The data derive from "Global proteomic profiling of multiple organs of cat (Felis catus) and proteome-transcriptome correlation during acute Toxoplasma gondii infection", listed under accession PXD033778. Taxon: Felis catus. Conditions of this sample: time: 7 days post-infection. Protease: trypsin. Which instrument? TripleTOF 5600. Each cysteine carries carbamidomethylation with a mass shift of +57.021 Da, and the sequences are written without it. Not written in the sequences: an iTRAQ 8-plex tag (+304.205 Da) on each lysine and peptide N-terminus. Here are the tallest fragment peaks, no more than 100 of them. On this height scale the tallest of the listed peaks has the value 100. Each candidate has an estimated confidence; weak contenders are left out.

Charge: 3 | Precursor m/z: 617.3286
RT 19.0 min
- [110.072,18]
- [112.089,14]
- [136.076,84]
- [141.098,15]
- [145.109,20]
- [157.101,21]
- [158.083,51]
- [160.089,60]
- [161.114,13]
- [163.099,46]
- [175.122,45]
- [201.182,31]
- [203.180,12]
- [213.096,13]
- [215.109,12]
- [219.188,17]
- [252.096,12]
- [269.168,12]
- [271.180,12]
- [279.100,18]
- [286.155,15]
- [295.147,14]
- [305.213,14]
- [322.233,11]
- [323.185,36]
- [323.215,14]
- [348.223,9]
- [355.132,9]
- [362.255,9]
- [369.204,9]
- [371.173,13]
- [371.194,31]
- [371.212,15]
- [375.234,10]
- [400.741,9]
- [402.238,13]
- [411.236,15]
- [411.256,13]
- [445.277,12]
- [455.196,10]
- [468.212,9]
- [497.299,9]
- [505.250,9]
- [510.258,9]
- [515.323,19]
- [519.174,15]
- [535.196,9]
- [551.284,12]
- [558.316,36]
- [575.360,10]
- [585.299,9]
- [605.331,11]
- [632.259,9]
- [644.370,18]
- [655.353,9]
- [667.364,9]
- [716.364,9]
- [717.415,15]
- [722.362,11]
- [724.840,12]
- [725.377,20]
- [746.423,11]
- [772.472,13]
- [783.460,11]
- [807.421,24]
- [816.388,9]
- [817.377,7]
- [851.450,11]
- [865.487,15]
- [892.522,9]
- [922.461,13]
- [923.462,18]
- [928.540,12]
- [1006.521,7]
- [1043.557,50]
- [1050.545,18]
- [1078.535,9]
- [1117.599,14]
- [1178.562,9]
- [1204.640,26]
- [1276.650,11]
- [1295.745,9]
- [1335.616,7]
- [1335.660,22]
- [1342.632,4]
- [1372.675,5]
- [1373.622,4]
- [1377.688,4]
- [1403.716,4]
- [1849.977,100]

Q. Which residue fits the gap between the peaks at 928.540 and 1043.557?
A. The difference is 115.017, which corresponds to aspartate (D), residue mass 115.027.

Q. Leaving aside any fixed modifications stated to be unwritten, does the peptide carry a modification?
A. The answer is no.

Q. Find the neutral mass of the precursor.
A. In daltons, 1848.964, from (m/z − 1.00728) × 3.

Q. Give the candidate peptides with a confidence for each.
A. RNPQQDYELVQR, probability 0.99

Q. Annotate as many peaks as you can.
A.
136.076,Imm-Y
175.122,y1
286.155,y2-NH3
305.213,tag ion
400.741,b4++
402.238,y3
515.323,y4
575.360,b2
644.370,y5
716.364,b9-NH3++
807.421,y6
922.461,y7
928.540,b5
1043.557,b6
1178.562,y9
1335.660,b8
1372.675,y11-NH3
1849.977,parent

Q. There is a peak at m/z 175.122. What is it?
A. That's y1 at m/z 175.122, in other words the last residue (R), charge 1+.

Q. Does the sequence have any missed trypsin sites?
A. No cut occurred after R1, so the count is 1.

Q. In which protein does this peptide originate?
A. Mitogen-activated protein kinase kinase kinase kinase (MAP4K5, A0ABI7WPI5), residues 14 to 25.

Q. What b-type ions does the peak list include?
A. b2, b4, b5, b6 and b8.